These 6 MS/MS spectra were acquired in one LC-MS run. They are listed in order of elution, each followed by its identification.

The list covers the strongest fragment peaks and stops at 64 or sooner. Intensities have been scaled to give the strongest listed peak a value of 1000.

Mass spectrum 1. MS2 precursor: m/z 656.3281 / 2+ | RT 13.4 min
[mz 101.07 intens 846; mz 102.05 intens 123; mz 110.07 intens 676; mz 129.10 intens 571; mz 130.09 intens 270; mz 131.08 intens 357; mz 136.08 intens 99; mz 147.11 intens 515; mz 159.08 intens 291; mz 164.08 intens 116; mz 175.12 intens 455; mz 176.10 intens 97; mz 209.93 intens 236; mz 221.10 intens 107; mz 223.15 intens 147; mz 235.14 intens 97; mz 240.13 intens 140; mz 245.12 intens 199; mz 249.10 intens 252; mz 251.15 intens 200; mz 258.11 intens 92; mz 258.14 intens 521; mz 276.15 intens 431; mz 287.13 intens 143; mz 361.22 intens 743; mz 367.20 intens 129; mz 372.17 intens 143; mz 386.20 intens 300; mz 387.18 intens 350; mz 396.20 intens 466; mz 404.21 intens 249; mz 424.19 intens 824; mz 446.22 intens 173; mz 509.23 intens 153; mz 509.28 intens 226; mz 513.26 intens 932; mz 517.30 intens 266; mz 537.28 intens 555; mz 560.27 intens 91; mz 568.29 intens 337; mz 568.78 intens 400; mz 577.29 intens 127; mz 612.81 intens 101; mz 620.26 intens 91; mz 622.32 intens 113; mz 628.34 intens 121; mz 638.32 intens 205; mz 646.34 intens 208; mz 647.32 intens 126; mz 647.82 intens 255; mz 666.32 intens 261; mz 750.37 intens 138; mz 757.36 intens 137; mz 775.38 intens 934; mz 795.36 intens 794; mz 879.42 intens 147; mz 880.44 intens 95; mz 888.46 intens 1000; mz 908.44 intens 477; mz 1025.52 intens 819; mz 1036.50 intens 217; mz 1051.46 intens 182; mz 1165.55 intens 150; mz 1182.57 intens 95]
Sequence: SAQHIEEIQEK
Posterior probability: 0.99
Modified residues: none
Formula: C55H90N16O21
Precursor mass error: -3.8 ppm
Explained intensity: 81%
Bond coverage: 10 of 10
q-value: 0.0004
Matched peaks:
[mz 101.07 intens 846 <imm(Q)>; mz 102.05 intens 123 <imm(E)>; mz 110.07 intens 676 <imm(H)>; mz 129.10 intens 571 <y(1)-H2O>; mz 130.09 intens 270 <y(1)-NH3>; mz 131.08 intens 357 <a(2)>; mz 136.08 intens 99 <unknown>; mz 147.11 intens 515 <y(1)>; mz 159.08 intens 291 <b(2)>; mz 164.08 intens 116 <unknown>; mz 175.12 intens 455 <unknown>; mz 176.10 intens 97 <unknown>; mz 209.93 intens 236 <unknown>; mz 221.10 intens 107 <unknown>; mz 223.15 intens 147 <internal HI-CO>; mz 235.14 intens 97 <unknown>; mz 240.13 intens 140 <unknown>; mz 245.12 intens 199 <unknown>; mz 249.10 intens 252 <unknown>; mz 251.15 intens 200 <internal HI>; mz 258.11 intens 92 <internal QE>; mz 258.14 intens 521 <y(2)-H2O>; mz 276.15 intens 431 <y(2)>; mz 287.13 intens 143 <b(3)>; mz 361.22 intens 743 <unknown>; mz 367.20 intens 129 <unknown>; mz 372.17 intens 143 <internal IEE>; mz 386.20 intens 300 <y(3)-H2O>; mz 387.18 intens 350 <y(3)-NH3>; mz 396.20 intens 466 <a(4)>; mz 404.21 intens 249 <y(3)>; mz 424.19 intens 824 <b(4)>; mz 446.22 intens 173 <unknown>; mz 509.23 intens 153 <internal HIEE>; mz 509.28 intens 226 <a(5)>; mz 513.26 intens 932 <y(8)^2+>; mz 517.30 intens 266 <y(4)>; mz 537.28 intens 555 <b(5)>; mz 560.27 intens 91 <unknown>; mz 568.29 intens 337 <y(9)-H2O^2+>; mz 568.78 intens 400 <y(9)-NH3^2+>; mz 577.29 intens 127 <y(9)^2+>; mz 612.81 intens 101 <y(10)^2+>; mz 620.26 intens 91 <unknown>; mz 622.32 intens 113 <unknown>; mz 628.34 intens 121 <unknown>; mz 638.32 intens 205 <a(6)>; mz 646.34 intens 208 <y(5)>; mz 647.32 intens 126 <parent-H2O^2+>; mz 647.82 intens 255 <parent-NH3^2+>; mz 666.32 intens 261 <b(6)>; mz 750.37 intens 138 <unknown>; mz 757.36 intens 137 <y(6)-H2O>; mz 775.38 intens 934 <y(6)>; mz 795.36 intens 794 <b(7)>; mz 879.42 intens 147 <unknown>; mz 880.44 intens 95 <unknown>; mz 888.46 intens 1000 <y(7)>; mz 908.44 intens 477 <b(8)>; mz 1025.52 intens 819 <y(8)>; mz 1036.50 intens 217 <b(9)>; mz 1051.46 intens 182 <unknown>; mz 1165.55 intens 150 <b(10)>; mz 1182.57 intens 95 <unknown>]

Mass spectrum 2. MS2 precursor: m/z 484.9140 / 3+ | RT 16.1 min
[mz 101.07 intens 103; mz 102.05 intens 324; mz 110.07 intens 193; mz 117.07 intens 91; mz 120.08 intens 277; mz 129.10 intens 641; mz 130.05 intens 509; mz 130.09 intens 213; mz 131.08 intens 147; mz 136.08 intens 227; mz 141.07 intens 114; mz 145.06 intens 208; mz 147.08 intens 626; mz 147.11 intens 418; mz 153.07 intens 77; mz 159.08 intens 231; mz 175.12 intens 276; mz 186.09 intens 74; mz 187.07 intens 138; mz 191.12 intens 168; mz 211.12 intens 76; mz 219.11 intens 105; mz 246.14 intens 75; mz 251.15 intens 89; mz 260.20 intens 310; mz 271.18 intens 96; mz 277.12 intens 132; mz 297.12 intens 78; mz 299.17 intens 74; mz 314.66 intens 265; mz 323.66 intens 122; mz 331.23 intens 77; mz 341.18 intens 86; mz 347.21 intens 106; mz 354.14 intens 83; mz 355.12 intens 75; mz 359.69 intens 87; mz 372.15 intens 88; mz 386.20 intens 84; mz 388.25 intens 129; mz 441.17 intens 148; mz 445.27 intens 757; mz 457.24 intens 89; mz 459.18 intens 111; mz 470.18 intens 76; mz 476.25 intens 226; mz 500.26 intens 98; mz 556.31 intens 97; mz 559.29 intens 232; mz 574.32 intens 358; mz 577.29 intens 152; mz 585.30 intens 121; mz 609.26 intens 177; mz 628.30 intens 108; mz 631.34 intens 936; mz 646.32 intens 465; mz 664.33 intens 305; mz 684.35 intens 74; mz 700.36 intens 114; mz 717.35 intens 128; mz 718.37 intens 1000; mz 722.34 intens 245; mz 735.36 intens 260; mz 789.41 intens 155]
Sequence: KAFETSASGEGGAIK
Posterior probability: 0.99
Modified residues: none
Formula: C62H101N17O23
Precursor mass error: -3.7 ppm
Explained intensity: 69%
Bond coverage: 12 of 14
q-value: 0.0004
Matched peaks:
[mz 101.07 intens 103 <unknown>; mz 102.05 intens 324 <imm(E)>; mz 110.07 intens 193 <unknown>; mz 117.07 intens 91 <internal SG-CO>; mz 120.08 intens 277 <imm(F)>; mz 129.10 intens 641 <y(1)-H2O>; mz 130.05 intens 509 <unknown>; mz 130.09 intens 213 <y(1)-NH3>; mz 131.08 intens 147 <internal SA-CO>; mz 136.08 intens 227 <unknown>; mz 141.07 intens 114 <internal SA-H2O>; mz 145.06 intens 208 <internal SG>; mz 147.08 intens 626 <unknown>; mz 147.11 intens 418 <y(1)>; mz 153.07 intens 77 <unknown>; mz 159.08 intens 231 <internal SA>; mz 175.12 intens 276 <unknown>; mz 186.09 intens 74 <internal GGA>; mz 187.07 intens 138 <internal GE>; mz 191.12 intens 168 <internal AF-CO>; mz 211.12 intens 76 <unknown>; mz 219.11 intens 105 <internal AF>; mz 246.14 intens 75 <unknown>; mz 251.15 intens 89 <unknown>; mz 260.20 intens 310 <y(2)>; mz 271.18 intens 96 <unknown>; mz 277.12 intens 132 <internal FE>; mz 297.12 intens 78 <unknown>; mz 299.17 intens 74 <internal GGAI>; mz 314.66 intens 265 <unknown>; mz 323.66 intens 122 <b(6)-H2O^2+>; mz 331.23 intens 77 <y(3)>; mz 341.18 intens 86 <unknown>; mz 347.21 intens 106 <b(3)>; mz 354.14 intens 83 <unknown>; mz 355.12 intens 75 <unknown>; mz 359.69 intens 87 <y(8)^2+>; mz 372.15 intens 88 <unknown>; mz 386.20 intens 84 <y(9)-H2O^2+>; mz 388.25 intens 129 <y(4)>; mz 441.17 intens 148 <unknown>; mz 445.27 intens 757 <y(5)>; mz 457.24 intens 89 <unknown>; mz 459.18 intens 111 <unknown>; mz 470.18 intens 76 <unknown>; mz 476.25 intens 226 <b(4)>; mz 500.26 intens 98 <unknown>; mz 556.31 intens 97 <y(6)-H2O>; mz 559.29 intens 232 <b(5)-H2O>; mz 574.32 intens 358 <y(6)>; mz 577.29 intens 152 <b(5)>; mz 585.30 intens 121 <unknown>; mz 609.26 intens 177 <unknown>; mz 628.30 intens 108 <unknown>; mz 631.34 intens 936 <y(7)>; mz 646.32 intens 465 <b(6)-H2O>; mz 664.33 intens 305 <b(6)>; mz 684.35 intens 74 <unknown>; mz 700.36 intens 114 <y(8)-H2O>; mz 717.35 intens 128 <b(7)-H2O>; mz 718.37 intens 1000 <y(8)>; mz 722.34 intens 245 <unknown>; mz 735.36 intens 260 <b(7)>; mz 789.41 intens 155 <y(9)>]

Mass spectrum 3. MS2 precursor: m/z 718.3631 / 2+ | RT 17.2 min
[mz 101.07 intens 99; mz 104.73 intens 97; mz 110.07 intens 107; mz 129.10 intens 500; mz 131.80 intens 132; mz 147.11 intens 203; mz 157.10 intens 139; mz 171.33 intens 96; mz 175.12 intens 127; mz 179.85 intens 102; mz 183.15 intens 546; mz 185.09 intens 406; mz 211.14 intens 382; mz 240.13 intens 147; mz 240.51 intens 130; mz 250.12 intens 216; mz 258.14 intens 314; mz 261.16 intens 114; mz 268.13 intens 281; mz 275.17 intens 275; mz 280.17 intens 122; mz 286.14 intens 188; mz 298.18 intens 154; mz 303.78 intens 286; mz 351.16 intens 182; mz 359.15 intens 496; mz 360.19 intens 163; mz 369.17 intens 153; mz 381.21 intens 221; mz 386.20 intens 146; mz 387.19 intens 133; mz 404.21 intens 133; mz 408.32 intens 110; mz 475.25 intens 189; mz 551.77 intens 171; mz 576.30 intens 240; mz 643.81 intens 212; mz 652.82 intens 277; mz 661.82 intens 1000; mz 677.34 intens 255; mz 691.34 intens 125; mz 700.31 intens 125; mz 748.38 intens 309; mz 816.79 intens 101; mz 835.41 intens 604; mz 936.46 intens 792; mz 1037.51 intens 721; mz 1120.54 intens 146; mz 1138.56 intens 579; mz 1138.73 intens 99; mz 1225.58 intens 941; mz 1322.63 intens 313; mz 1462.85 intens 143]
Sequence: LPSTTTSATTAEQK
Posterior probability: 0.99
Modified residues: none
Formula: C59H102N16O25
Precursor mass error: -6.0 ppm
Explained intensity: 74%
Bond coverage: 13 of 13
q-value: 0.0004
Matched peaks:
[mz 101.07 intens 99 <imm(Q)>; mz 104.73 intens 97 <unknown>; mz 110.07 intens 107 <unknown>; mz 129.10 intens 500 <y(1)-H2O>; mz 131.80 intens 132 <unknown>; mz 147.11 intens 203 <y(1)>; mz 157.10 intens 139 <internal PS-CO>; mz 171.33 intens 96 <unknown>; mz 175.12 intens 127 <unknown>; mz 179.85 intens 102 <unknown>; mz 183.15 intens 546 <a(2)>; mz 185.09 intens 406 <internal PS>; mz 211.14 intens 382 <b(2)>; mz 240.13 intens 147 <unknown>; mz 240.51 intens 130 <unknown>; mz 250.12 intens 216 <unknown>; mz 258.14 intens 314 <y(2)-NH3>; mz 261.16 intens 114 <unknown>; mz 268.13 intens 281 <internal PST-H2O>; mz 275.17 intens 275 <y(2)>; mz 280.17 intens 122 <b(3)-H2O>; mz 286.14 intens 188 <internal PST>; mz 298.18 intens 154 <b(3)>; mz 303.78 intens 286 <unknown>; mz 351.16 intens 182 <unknown>; mz 359.15 intens 496 <unknown>; mz 360.19 intens 163 <unknown>; mz 369.17 intens 153 <unknown>; mz 381.21 intens 221 <b(4)-H2O>; mz 386.20 intens 146 <y(3)-H2O>; mz 387.19 intens 133 <y(3)-NH3>; mz 404.21 intens 133 <y(3)>; mz 408.32 intens 110 <unknown>; mz 475.25 intens 189 <y(4)>; mz 551.77 intens 171 <unknown>; mz 576.30 intens 240 <y(5)>; mz 643.81 intens 212 <unknown>; mz 652.82 intens 277 <y(13)-H2O^2+>; mz 661.82 intens 1000 <y(13)^2+>; mz 677.34 intens 255 <y(6)>; mz 691.34 intens 125 <unknown>; mz 700.31 intens 125 <unknown>; mz 748.38 intens 309 <y(7)>; mz 816.79 intens 101 <unknown>; mz 835.41 intens 604 <y(8)>; mz 936.46 intens 792 <y(9)>; mz 1037.51 intens 721 <y(10)>; mz 1120.54 intens 146 <y(11)-H2O>; mz 1138.56 intens 579 <y(11)>; mz 1138.73 intens 99 <unknown>; mz 1225.58 intens 941 <y(12)>; mz 1322.63 intens 313 <y(13)>; mz 1462.85 intens 143 <unknown>]

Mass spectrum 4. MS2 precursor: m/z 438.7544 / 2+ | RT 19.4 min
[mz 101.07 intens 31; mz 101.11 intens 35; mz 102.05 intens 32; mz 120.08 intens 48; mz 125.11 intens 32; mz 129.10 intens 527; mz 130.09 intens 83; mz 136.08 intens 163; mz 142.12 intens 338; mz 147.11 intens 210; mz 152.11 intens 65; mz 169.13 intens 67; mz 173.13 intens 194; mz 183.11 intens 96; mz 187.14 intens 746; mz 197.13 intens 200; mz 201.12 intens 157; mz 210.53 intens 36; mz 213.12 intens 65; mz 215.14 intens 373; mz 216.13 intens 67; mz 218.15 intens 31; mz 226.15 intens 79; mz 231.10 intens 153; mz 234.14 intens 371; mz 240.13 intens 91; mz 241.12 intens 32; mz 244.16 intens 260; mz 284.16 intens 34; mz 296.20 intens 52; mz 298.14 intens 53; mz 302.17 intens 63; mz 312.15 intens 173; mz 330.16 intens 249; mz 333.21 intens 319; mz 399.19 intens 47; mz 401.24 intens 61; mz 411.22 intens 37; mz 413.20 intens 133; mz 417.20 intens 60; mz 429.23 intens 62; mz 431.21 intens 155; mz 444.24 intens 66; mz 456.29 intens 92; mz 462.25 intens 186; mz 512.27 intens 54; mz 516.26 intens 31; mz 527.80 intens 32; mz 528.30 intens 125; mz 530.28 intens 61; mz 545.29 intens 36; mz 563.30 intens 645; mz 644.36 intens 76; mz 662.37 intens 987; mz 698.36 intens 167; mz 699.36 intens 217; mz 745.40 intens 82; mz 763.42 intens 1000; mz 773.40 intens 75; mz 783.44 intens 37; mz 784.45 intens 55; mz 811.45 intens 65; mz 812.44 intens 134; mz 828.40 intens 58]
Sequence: ITVTEVSK
Posterior probability: 0.99
Modified residues: none
Formula: C38H69N9O14
Precursor mass error: -2.5 ppm
Explained intensity: 72%
Bond coverage: 7 of 7
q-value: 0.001
Matched peaks:
[mz 101.07 intens 31 <unknown>; mz 101.11 intens 35 <imm(K)>; mz 102.05 intens 32 <imm(E)>; mz 120.08 intens 48 <unknown>; mz 125.11 intens 32 <unknown>; mz 129.10 intens 527 <y(1)-H2O>; mz 130.09 intens 83 <y(1)-NH3>; mz 136.08 intens 163 <unknown>; mz 142.12 intens 338 <unknown>; mz 147.11 intens 210 <y(1)>; mz 152.11 intens 65 <unknown>; mz 169.13 intens 67 <unknown>; mz 173.13 intens 194 <internal TV-CO>; mz 183.11 intens 96 <internal TV-H2O>; mz 187.14 intens 746 <a(2)>; mz 197.13 intens 200 <b(2)-H2O>; mz 201.12 intens 157 <internal TV>; mz 210.53 intens 36 <unknown>; mz 213.12 intens 65 <unknown>; mz 215.14 intens 373 <b(2)>; mz 216.13 intens 67 <y(2)-H2O>; mz 218.15 intens 31 <unknown>; mz 226.15 intens 79 <unknown>; mz 231.10 intens 153 <internal TE>; mz 234.14 intens 371 <y(2)>; mz 240.13 intens 91 <unknown>; mz 241.12 intens 32 <unknown>; mz 244.16 intens 260 <unknown>; mz 284.16 intens 34 <internal TVT-H2O>; mz 296.20 intens 52 <b(3)-H2O>; mz 298.14 intens 53 <unknown>; mz 302.17 intens 63 <internal TVT>; mz 312.15 intens 173 <internal VTE-H2O>; mz 330.16 intens 249 <internal VTE>; mz 333.21 intens 319 <y(3)>; mz 399.19 intens 47 <unknown>; mz 401.24 intens 61 <unknown>; mz 411.22 intens 37 <unknown>; mz 413.20 intens 133 <unknown>; mz 417.20 intens 60 <internal TEVS>; mz 429.23 intens 62 <internal VTEV>; mz 431.21 intens 155 <internal TVTE>; mz 444.24 intens 66 <y(4)-H2O>; mz 456.29 intens 92 <unknown>; mz 462.25 intens 186 <y(4)>; mz 512.27 intens 54 <unknown>; mz 516.26 intens 31 <unknown>; mz 527.80 intens 32 <unknown>; mz 528.30 intens 125 <unknown>; mz 530.28 intens 61 <unknown>; mz 545.29 intens 36 <y(5)-H2O>; mz 563.30 intens 645 <y(5)>; mz 644.36 intens 76 <y(6)-H2O>; mz 662.37 intens 987 <y(6)>; mz 698.36 intens 167 <unknown>; mz 699.36 intens 217 <unknown>; mz 745.40 intens 82 <y(7)-H2O>; mz 763.42 intens 1000 <y(7)>; mz 773.40 intens 75 <unknown>; mz 783.44 intens 37 <unknown>; mz 784.45 intens 55 <unknown>; mz 811.45 intens 65 <unknown>; mz 812.44 intens 134 <unknown>; mz 828.40 intens 58 <unknown>]

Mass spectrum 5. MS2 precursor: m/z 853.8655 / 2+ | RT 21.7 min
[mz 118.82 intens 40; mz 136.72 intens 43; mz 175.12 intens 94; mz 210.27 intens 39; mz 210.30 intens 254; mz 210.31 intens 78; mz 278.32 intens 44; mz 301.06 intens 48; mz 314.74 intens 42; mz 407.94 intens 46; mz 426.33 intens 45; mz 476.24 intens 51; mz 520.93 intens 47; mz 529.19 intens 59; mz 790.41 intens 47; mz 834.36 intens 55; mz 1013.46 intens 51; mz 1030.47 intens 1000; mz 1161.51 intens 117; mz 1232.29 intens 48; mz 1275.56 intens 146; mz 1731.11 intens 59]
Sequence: GASSENMPVENDETAR
Posterior probability: 0.90
Modified residues: none
Formula: C66H107N21O30S
Precursor mass error: -2.9 ppm
Explained intensity: 64%
Bond coverage: 6 of 15
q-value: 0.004
Matched peaks:
[mz 118.82 intens 40 <unknown>; mz 136.72 intens 43 <unknown>; mz 175.12 intens 94 <y(1)>; mz 210.27 intens 39 <unknown>; mz 210.30 intens 254 <unknown>; mz 210.31 intens 78 <unknown>; mz 278.32 intens 44 <unknown>; mz 301.06 intens 48 <unknown>; mz 314.74 intens 42 <unknown>; mz 407.94 intens 46 <unknown>; mz 426.33 intens 45 <unknown>; mz 476.24 intens 51 <y(4)>; mz 520.93 intens 47 <unknown>; mz 529.19 intens 59 <b(6)-NH3>; mz 790.41 intens 47 <unknown>; mz 834.36 intens 55 <y(7)>; mz 1013.46 intens 51 <y(9)-NH3>; mz 1030.47 intens 1000 <y(9)>; mz 1161.51 intens 117 <y(10)>; mz 1232.29 intens 48 <unknown>; mz 1275.56 intens 146 <y(11)>; mz 1731.11 intens 59 <unknown>]

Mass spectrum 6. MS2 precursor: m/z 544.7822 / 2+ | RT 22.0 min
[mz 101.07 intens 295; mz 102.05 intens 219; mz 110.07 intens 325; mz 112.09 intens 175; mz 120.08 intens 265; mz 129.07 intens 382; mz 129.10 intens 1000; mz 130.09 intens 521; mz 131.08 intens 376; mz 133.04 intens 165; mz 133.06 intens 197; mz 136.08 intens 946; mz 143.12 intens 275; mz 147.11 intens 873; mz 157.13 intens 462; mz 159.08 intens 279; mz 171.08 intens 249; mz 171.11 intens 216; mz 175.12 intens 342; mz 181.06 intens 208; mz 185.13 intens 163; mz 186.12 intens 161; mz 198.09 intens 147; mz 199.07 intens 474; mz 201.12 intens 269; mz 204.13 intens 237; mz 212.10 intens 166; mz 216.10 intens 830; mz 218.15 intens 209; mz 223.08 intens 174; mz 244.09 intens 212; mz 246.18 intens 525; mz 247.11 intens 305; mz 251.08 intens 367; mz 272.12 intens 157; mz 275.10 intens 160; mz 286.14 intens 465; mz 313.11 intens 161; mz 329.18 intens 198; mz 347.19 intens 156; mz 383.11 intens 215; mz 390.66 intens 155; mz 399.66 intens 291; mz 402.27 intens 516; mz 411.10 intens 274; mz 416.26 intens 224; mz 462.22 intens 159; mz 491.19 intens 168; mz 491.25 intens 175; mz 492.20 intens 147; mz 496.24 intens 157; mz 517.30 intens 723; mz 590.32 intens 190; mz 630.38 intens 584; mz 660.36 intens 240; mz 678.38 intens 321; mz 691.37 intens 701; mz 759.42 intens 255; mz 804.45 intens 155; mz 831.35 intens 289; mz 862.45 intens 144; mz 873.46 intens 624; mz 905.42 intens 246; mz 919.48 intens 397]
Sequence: TNNEIDGVVK
Posterior probability: 0.99
Modified residues: none
Formula: C45H77N13O18
Precursor mass error: -1.0 ppm
Explained intensity: 39%
Bond coverage: 7 of 9
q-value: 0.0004
Matched peaks:
[mz 101.07 intens 295 <unknown>; mz 102.05 intens 219 <imm(E)>; mz 110.07 intens 325 <unknown>; mz 112.09 intens 175 <unknown>; mz 120.08 intens 265 <unknown>; mz 129.07 intens 382 <unknown>; mz 129.10 intens 1000 <y(1)-H2O>; mz 130.09 intens 521 <y(1)-NH3>; mz 131.08 intens 376 <unknown>; mz 133.04 intens 165 <unknown>; mz 133.06 intens 197 <unknown>; mz 136.08 intens 946 <unknown>; mz 143.12 intens 275 <unknown>; mz 147.11 intens 873 <y(1)>; mz 157.13 intens 462 <unknown>; mz 159.08 intens 279 <unknown>; mz 171.08 intens 249 <unknown>; mz 171.11 intens 216 <unknown>; mz 175.12 intens 342 <unknown>; mz 181.06 intens 208 <unknown>; mz 185.13 intens 163 <unknown>; mz 186.12 intens 161 <unknown>; mz 198.09 intens 147 <b(2)-H2O>; mz 199.07 intens 474 <b(2)-NH3>; mz 201.12 intens 269 <unknown>; mz 204.13 intens 237 <unknown>; mz 212.10 intens 166 <unknown>; mz 216.10 intens 830 <b(2)>; mz 218.15 intens 209 <unknown>; mz 223.08 intens 174 <unknown>; mz 244.09 intens 212 <unknown>; mz 246.18 intens 525 <y(2)>; mz 247.11 intens 305 <unknown>; mz 251.08 intens 367 <unknown>; mz 272.12 intens 157 <internal DGV>; mz 275.10 intens 160 <unknown>; mz 286.14 intens 465 <internal IDG>; mz 313.11 intens 161 <b(3)-NH3>; mz 329.18 intens 198 <unknown>; mz 347.19 intens 156 <unknown>; mz 383.11 intens 215 <unknown>; mz 390.66 intens 155 <unknown>; mz 399.66 intens 291 <unknown>; mz 402.27 intens 516 <y(4)>; mz 411.10 intens 274 <unknown>; mz 416.26 intens 224 <unknown>; mz 462.22 intens 159 <unknown>; mz 491.19 intens 168 <unknown>; mz 491.25 intens 175 <unknown>; mz 492.20 intens 147 <unknown>; mz 496.24 intens 157 <unknown>; mz 517.30 intens 723 <y(5)>; mz 590.32 intens 190 <unknown>; mz 630.38 intens 584 <y(6)>; mz 660.36 intens 240 <unknown>; mz 678.38 intens 321 <unknown>; mz 691.37 intens 701 <unknown>; mz 759.42 intens 255 <y(7)>; mz 804.45 intens 155 <unknown>; mz 831.35 intens 289 <unknown>; mz 862.45 intens 144 <unknown>; mz 873.46 intens 624 <y(8)>; mz 905.42 intens 246 <unknown>; mz 919.48 intens 397 <unknown>]

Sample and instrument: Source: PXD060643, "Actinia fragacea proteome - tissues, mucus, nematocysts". Material from Actinia fragacea was analysed. The sample: extract: SDT buffer protein extract, trypsin digest. Digestion was done with trypsin. The instrument was Q Exactive HF, and the fragmentation method was HCD.